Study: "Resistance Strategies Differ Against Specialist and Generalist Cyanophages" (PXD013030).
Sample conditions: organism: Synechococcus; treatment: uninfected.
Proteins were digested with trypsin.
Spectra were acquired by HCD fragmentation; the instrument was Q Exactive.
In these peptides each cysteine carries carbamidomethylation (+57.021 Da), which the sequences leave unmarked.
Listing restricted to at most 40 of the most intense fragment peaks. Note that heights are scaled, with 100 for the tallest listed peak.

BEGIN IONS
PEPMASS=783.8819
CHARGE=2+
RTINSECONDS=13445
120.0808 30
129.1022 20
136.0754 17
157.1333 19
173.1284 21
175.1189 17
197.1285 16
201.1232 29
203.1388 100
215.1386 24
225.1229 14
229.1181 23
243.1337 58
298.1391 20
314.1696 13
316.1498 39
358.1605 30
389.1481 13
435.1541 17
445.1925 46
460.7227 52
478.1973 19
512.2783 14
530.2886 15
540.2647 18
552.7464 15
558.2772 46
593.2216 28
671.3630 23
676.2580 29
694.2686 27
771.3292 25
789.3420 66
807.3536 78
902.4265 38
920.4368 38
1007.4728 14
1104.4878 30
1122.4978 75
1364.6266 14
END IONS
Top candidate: SATM(ox)ADTILSDLELA - high
PTMs: oxidation on M4; Calculated monoisotopic mass: 1565.7495 Da; Precursor mass error: -0.1 ppm; Matched intensity: 75%; Bond coverage: 8 of 14; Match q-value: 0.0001; Observed mass: 1565.749 Da; Residues whose order the peaks leave open: S1-A5, L12-E13, L14-A15
Annotated peaks: y(2) (203.1388); b(5) (478.1973); b(6) (593.2216); b(7) (694.2686); b(8) (807.3536); b(9) (920.4368); b(10) (1007.4728); b(11) (1122.4978); b(13) (1364.6266); y(3)-H2O (314.1696); b(4)-H2O (389.1481); b(7)-H2O (676.2580); b(8)-H2O (789.3420); b(9)-H2O (902.4265); b(11)-H2O (1104.4878); LS-CO internal (173.1284); TI-H2O internal (197.1285); LS internal (201.1232); TI internal (215.1386); LE-H2O internal (225.1229); DL internal (229.1181); LE internal (243.1337); LSD-H2O internal (298.1391); LSD internal (316.1498); DLE internal (358.1605); TM(ox)AD internal (435.1541); SDLE internal (445.1925)